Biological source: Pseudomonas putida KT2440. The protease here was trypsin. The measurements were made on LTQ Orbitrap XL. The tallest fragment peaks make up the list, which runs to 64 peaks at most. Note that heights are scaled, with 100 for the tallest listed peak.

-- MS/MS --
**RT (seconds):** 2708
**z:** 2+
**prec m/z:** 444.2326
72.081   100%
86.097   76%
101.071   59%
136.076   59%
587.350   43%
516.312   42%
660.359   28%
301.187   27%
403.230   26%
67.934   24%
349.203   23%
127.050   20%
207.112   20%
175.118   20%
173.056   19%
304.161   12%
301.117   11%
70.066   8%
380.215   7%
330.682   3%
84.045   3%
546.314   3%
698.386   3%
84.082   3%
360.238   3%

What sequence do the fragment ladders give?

The precursor at m/z 444.2326, charge 2+, has a neutral mass of 886.451 Da.

y series, read from the C-terminus, beginning at water plus a proton (19.018):
y1 175.118: +156.100 = R
y2 304.161: +129.043 = E
y3 403.230: +99.069 = V
y4 516.312: +113.082 = L/I
y5 587.350: +71.038 = A
Subtract the last y ion from the whole peptide (MH+): 300.11 = possibly H + Y, or N + W

b series (read from the N-terminus; start 1.007, a proton):
b2 173.056: +172.049 = possibly D + G
b3 301.117: +128.061 = Q

Result: {172.049}QALVER, incomplete where a mass is shown. Any L could be I.

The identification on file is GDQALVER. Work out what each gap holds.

172.049: GD, 172.048 by calculation
Calculated mass 886.451 Da; observed 886.451 Da.

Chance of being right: 99%
Peak identities:
175.118  y1
304.161  y2
403.230  y3
516.312  y4
587.350  y5
173.056  b2
301.117  b3
698.386  y6-NH3
349.203  y6-H2O^2
72.081  immonium V
84.045  immonium E-H2O
86.097  immonium L/I
101.071  immonium Q